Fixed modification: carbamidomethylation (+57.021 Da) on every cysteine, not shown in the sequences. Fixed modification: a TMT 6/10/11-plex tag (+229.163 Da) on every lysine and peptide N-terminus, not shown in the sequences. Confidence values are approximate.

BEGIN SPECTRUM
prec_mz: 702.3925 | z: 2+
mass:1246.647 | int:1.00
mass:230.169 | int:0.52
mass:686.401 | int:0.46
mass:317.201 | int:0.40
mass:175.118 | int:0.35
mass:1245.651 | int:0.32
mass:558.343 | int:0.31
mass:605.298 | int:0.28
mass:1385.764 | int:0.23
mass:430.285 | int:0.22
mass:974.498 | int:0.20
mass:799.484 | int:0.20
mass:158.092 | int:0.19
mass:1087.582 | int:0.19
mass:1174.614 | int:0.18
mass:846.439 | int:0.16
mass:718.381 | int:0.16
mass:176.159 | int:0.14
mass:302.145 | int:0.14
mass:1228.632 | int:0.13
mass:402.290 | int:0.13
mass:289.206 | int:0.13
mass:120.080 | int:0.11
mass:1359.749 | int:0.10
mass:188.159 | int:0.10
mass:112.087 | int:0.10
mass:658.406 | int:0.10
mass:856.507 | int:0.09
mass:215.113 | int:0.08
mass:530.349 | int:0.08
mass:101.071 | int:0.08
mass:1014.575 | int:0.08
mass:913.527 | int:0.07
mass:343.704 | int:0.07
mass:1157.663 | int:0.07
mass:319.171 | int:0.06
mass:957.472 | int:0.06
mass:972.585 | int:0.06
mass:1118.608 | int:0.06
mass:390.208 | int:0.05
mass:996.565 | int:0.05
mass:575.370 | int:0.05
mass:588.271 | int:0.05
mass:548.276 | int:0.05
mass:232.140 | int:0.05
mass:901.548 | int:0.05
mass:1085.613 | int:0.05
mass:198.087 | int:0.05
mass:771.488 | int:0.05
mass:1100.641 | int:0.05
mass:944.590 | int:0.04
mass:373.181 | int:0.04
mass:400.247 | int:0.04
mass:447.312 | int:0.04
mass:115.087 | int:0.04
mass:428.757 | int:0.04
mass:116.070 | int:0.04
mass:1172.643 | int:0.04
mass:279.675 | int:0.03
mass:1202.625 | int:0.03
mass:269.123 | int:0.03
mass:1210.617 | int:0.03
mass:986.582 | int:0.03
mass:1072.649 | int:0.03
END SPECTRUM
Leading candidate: SLQQIGGTASGR - 99%
Modified residues: only the fixed ones
Molecular formula: C55[13C]4H103N18[15N]O20
Backbone bonds with an ion: 11 of 11
Species: Nematostella vectensis
Neutral mass: 1402.770 Da
Residues the ladder does not order: none
Peak annotations:
- immonium Q, 101.071
- immonium R-NH3, 112.087
- y(1)-NH3, 158.092
- y(1), 175.118
- y(2)-NH3, 215.113
- cleaved tag, 230.169
- y(2), 232.140
- a(1), 289.206
- y(3)-NH3, 302.145
- b(1), 317.201
- y(3), 319.171
- y(4)-NH3, 373.181
- y(4), 390.208
- a(2), 402.290
- b(2), 430.285
- a(3), 530.349
- y(6), 548.276
- b(3), 558.343
- y(7)-NH3, 588.271
- y(7), 605.298
- a(4), 658.406
- b(4), 686.401
- y(8), 718.381
- a(5), 771.488
- b(5), 799.484
- y(9), 846.439
- b(6), 856.507
- b(7), 913.527
- y(10)-NH3, 957.472
- y(10), 974.498
- a(8), 986.582
- b(8)-H2O, 996.565
- b(8), 1014.575
- b(9), 1085.613
- y(11), 1087.582
- b(10), 1172.643

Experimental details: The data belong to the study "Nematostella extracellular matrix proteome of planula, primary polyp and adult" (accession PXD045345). This sample is of Nematostella vectensis origin. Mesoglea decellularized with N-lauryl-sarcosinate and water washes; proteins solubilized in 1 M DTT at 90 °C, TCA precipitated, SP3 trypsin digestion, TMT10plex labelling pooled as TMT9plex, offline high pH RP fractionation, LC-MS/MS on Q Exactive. The sample: material: decellularized mesoglea (extracellular matrix). Enzyme used for proteolysis: trypsin. Tandem mass spectra were obtained on Q Exactive.